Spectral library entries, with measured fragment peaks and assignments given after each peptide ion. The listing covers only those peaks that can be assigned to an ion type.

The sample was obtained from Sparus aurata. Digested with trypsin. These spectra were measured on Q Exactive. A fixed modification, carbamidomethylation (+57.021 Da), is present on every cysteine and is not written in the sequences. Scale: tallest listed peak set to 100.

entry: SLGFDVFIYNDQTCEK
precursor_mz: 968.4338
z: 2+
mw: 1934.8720
mass_to_charge: [133.042, 136.075, 147.112, 173.128, 201.122, 244.092, 258.144, 320.123, 436.184, 502.229, 520.237, 537.234, 601.296, 665.287, 780.309, 894.357, 1057.420, 1170.500, 1317.568]
intensity: [27, 97, 58, 68, 77, 25, 54, 28, 32, 29, 20, 20, 23, 21, 21, 41, 100, 66, 85]
ann: ["imm(C(cam))", "imm(Y)", "y1", "a2", "b2", "internal-DQ", "b3", "internal-GFD", "y3", "b5-H2O", "b5", "y4", "b6-H2O", "y5", "y6", "y7", "y8", "y9", "y10"]
Match probability: 90%